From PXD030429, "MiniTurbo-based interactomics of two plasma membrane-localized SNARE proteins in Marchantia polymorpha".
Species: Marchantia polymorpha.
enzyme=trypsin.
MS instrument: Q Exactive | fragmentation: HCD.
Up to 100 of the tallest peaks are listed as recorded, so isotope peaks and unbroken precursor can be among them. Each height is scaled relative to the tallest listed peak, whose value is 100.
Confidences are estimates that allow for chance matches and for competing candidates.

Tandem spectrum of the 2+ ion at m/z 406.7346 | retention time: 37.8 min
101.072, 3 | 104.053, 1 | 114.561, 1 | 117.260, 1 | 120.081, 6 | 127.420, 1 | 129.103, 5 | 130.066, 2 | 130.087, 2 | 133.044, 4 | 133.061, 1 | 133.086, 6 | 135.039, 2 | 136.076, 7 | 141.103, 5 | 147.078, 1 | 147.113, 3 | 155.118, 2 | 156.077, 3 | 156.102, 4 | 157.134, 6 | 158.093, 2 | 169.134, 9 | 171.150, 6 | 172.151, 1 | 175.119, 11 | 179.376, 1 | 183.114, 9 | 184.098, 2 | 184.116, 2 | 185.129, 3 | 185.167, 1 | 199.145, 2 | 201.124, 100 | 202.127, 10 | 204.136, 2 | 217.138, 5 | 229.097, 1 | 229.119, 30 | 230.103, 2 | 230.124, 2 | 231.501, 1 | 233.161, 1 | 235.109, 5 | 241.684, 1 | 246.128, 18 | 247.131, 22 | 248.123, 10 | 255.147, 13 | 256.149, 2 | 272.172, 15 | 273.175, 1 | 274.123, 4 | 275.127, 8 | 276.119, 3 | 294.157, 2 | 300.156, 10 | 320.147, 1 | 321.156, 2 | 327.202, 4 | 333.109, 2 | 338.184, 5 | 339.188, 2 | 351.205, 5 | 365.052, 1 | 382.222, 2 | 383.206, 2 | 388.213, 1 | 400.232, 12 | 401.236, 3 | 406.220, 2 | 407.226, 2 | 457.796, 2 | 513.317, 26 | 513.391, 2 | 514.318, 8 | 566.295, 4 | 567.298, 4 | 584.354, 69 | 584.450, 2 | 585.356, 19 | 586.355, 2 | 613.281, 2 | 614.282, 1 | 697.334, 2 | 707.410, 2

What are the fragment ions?
| m/z | ion |
|---|---|
| 175.12 | y1 |
| 272.17 | y2 |
| 400.23 | y3 |
| 513.32 | y4 |
| 584.35 | y5 |
| 229.12 | b2 |
| 300.16 | b3 |
| 158.09 | y1-NH3 |
| 255.15 | y2-NH3 |
| 382.22 | y3-H2O |
| 383.21 | y3-NH3 |
| 201.12 | a2 |
| 157.13 | int LA-CO |
| 185.13 | int LA |
| 101.07 | imm Q |
| 202.13 | a2+i |
| 230.12 | b2+i |
| 256.15 | y2-NH3+i |
| 273.18 | y2+i |
| 401.24 | y3+i |
| 514.32 | y4+i |
| 585.36 | y5+i |
| 586.36 | y5+2i |

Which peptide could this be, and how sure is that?
DLALQPR
Chance of being right: 0.98

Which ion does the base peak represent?
The annotation at m/z 201.124 is a2, which stands for the first 2 residues (DL), charge 1+, minus CO.

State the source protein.
arogenate dehydratase (AXG93_868s1220, A0A176VK31), residues 137 to 143; number of other genes with the same peptide: 2.

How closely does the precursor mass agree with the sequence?
Calculation gives m/z 406.7349, hence an error of -0.7 ppm.